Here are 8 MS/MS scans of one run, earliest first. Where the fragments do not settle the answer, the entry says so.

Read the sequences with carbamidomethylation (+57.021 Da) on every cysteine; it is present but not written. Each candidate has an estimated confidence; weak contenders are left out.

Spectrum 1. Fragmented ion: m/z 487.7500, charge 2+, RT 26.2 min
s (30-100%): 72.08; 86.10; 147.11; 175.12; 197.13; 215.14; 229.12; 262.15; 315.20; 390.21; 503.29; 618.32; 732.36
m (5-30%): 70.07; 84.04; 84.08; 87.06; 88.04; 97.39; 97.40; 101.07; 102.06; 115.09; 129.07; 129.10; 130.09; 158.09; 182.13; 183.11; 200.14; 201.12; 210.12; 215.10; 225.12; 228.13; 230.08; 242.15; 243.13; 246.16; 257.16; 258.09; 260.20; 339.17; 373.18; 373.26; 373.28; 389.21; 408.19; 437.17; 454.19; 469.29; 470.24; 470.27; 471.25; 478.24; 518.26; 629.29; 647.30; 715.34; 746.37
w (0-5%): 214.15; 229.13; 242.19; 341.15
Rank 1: QVVEEVDR isolated at M+1
Confidence: 0.90
Ion assignments: 72.08 is Imm-V | 84.04 is Imm-E-H2O | 88.04 is Imm-D | 101.07 is a1 | 102.06 is Imm-E | 158.09 is y1-NH3 | 175.12 is y1 | 200.14 is a2 | 210.12 is b2-H2O | 228.13 is b2 | 389.21 is y3 | 478.24 is precursor-H2O^2+ | 518.26 is y4 | 629.29 is y5-H2O | 647.30 is y5 | 746.37 is y6

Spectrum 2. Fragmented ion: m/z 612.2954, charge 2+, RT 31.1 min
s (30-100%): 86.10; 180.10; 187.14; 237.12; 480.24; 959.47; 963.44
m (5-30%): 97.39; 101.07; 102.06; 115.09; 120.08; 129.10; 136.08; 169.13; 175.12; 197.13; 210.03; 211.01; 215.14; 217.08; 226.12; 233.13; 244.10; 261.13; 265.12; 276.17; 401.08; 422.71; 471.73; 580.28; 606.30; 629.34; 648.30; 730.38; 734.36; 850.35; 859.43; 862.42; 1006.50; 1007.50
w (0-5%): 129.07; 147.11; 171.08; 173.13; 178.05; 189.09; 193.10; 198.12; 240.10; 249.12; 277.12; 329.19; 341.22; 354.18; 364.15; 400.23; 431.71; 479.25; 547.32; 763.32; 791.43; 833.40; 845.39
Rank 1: TDFETTQAGPR isolated at M+1
Confidence: 0.80
Ion assignments: 101.07 is Imm-Q | 102.06 is Imm-E | 120.08 is Imm-F | 175.12 is y1 | 189.09 is a2 | 217.08 is b2 | 329.19 is y3 | 364.15 is b3 | 400.23 is y4 | 629.34 is y6 | 730.38 is y7 | 859.43 is y8 | 1006.50 is y9 | 1007.50 is y9 iso1

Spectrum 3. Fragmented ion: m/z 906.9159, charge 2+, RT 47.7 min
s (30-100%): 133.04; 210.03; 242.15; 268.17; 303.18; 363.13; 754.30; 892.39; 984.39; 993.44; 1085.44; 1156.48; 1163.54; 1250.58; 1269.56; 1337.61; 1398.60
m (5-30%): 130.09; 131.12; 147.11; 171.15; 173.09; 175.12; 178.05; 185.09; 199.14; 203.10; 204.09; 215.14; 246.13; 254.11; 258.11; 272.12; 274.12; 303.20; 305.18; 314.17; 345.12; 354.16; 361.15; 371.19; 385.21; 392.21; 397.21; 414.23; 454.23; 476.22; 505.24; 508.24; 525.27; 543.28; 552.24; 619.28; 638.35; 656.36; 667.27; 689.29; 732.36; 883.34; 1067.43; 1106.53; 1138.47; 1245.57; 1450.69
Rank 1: ATLQELATTESDCSSAK isolated at M+1
Confidence: 0.90
Ion assignments: 130.09 is y1-NH3 | 133.04 is Imm-C(cam) | 147.11 is y1 | 173.09 is b2 | 268.17 is b3-H2O | 305.18 is y3 | 314.17 is internal-ELA | 371.19 is internal-LQE | 392.21 is y4 | 397.21 is b4-NH3 | 414.23 is b4 | 525.27 is b5-H2O | 543.28 is b5 | 552.24 is y5 | 638.35 is b6-H2O | 656.36 is b6 | 667.27 is y6 | 754.30 is y7 | 883.34 is y8 | 984.39 is y9 | 1067.43 is y10-H2O | 1085.44 is y10 | 1138.47 is y11-H2O | 1156.48 is y11 | 1269.56 is y12 | 1398.60 is y13

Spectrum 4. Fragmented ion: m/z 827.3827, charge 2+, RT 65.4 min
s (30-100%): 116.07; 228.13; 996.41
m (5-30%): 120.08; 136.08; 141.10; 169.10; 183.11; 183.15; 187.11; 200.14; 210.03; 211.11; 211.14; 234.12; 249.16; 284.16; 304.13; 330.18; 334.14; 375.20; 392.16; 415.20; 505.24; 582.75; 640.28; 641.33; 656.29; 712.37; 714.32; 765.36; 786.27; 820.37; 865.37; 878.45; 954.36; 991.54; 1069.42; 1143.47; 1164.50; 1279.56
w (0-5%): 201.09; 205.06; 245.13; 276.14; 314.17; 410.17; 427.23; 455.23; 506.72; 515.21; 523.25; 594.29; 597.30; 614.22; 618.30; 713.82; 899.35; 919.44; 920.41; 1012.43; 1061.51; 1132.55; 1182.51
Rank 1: LNFPIGDESEHMPAP
Confidence: 0.99
Ion assignments: 116.07 is y1 | 120.08 is Imm-F | 169.10 is y2-H2O | 183.15 is internal-PI-CO | 187.11 is y2 | 200.14 is a2 | 211.11 is b2-NH3 | 211.14 is internal-PI | 228.13 is b2 | 245.13 is internal-FP | 284.16 is y3 | 375.20 is b3 | 415.20 is y4 | 455.23 is b4-NH3 | 582.75 is y11-H2O^2+ | 640.28 is y12^2+ | 713.82 is y13^2+ | 714.32 is y13^2+ iso1 | 1069.42 is y10 | 1164.50 is y11-H2O | 1182.51 is y11 | 1279.56 is y12

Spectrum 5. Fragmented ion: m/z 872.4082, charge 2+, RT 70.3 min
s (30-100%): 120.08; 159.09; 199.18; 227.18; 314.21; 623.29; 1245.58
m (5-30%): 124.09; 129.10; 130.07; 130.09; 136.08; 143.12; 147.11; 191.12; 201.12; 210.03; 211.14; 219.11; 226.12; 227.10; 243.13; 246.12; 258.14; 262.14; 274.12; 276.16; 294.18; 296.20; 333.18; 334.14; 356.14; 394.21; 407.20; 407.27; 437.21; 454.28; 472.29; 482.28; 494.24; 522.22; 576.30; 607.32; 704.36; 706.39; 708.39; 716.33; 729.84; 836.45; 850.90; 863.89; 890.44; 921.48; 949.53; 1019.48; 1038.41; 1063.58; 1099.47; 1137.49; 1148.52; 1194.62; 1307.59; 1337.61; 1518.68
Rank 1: FADSEMNLQSDVLFK
Confidence: 0.90
Ion assignments: 120.08 is Imm-F | 129.10 is y1-H2O | 130.09 is y1-NH3 | 147.11 is y1 | 191.12 is a2 | 219.11 is b2 | 294.18 is y2 | 334.14 is b3 | 407.27 is y3 | 708.39 is y6 | 836.45 is y7 | 949.53 is y8 | 1063.58 is y9 | 1194.62 is y10

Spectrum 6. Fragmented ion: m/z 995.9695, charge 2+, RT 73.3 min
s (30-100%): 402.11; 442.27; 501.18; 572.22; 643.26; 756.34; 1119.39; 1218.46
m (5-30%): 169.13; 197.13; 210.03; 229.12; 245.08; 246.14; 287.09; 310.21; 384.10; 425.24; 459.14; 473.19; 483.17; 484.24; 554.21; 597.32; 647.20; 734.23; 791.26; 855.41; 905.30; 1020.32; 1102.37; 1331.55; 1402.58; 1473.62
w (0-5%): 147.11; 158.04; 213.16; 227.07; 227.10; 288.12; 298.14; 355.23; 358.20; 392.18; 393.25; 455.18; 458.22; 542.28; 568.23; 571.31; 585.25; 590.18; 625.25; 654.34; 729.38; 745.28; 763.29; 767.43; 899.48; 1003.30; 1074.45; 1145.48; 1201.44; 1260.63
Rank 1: GTDECSIESIAVSAEPVLN
Confidence: 0.85
Ion assignments: 229.12 is y2-NH3 | 246.14 is y2 | 425.24 is y4-NH3 | 442.27 is y4 | 571.31 is y5 | 729.38 is y7 | 745.28 is b7-H2O | 763.29 is b7 | 899.48 is y9 | 1145.48 is b11-H2O

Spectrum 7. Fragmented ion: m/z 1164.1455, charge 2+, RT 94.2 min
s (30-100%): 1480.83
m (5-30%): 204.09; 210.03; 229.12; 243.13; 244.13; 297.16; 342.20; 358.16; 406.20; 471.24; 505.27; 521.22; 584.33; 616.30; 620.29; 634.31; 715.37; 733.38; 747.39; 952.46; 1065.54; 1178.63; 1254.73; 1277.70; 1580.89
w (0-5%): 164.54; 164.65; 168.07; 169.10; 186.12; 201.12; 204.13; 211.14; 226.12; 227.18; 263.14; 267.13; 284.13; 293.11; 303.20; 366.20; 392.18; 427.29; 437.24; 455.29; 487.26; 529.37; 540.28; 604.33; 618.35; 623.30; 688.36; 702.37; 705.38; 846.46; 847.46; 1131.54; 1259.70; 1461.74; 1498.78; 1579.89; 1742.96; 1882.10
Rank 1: IIDLEYVPEGPIEETVLLVGK isolated at M+1
Confidence: 0.99
Ion assignments: 186.12 is y2-H2O | 204.13 is y2 | 227.18 is b2 | 284.13 is internal-PEG | 303.20 is y3 | 342.20 is b3 | 358.16 is internal-DLE | 392.18 is internal-EYV | 406.20 is internal-LEY | 427.29 is a4 | 455.29 is b4 | 471.24 is internal-IDLE | 505.27 is internal-LEYV | 521.22 is internal-DLEY | 529.37 is y5 | 584.33 is b5 | 623.30 is internal-PEGPIE | 747.39 is b6 | 846.46 is b7 | 847.46 is b7 iso1 | 1254.73 is y12 | 1480.83 is y14 | 1579.89 is y15 | 1580.89 is y15 iso1 | 1742.96 is y16

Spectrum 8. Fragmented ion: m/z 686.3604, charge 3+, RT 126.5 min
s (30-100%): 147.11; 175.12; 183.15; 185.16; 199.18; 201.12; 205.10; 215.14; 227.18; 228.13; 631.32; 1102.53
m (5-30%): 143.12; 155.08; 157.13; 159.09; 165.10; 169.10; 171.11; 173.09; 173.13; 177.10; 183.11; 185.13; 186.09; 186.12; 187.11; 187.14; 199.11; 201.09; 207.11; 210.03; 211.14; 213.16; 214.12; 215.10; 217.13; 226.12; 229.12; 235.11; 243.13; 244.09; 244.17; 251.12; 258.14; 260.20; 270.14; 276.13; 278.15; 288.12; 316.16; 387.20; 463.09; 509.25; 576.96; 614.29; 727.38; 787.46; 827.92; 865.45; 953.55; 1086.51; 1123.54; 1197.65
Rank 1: LIFDLTHLPAMTAPFPDR isolated at M+2
Confidence: 0.65
Ion assignments: 175.12 is y1 | 199.18 is a2 | 227.18 is b2 | 270.14 is internal-TAP | 316.16 is y5^2+ | 387.20 is y3 | 614.29 is y5-NH3 | 631.32 is y5 | 953.55 is b8 | 1102.53 is y10

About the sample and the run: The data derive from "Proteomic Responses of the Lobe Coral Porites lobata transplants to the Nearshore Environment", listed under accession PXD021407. This one is from Porites lobata. Coral host S9 fraction in 6 M urea, centrifuged to remove zooxanthellae; reduced, alkylated, trypsin-digested; nanoLC C18 (5-35% acetonitrile, 90 min) on Q Exactive, top-20 DDA, triplicate injections, QC every 5th injection. Peptides were produced with trypsin as the protease. Recorded with HCD fragmentation (instrument: Q Exactive).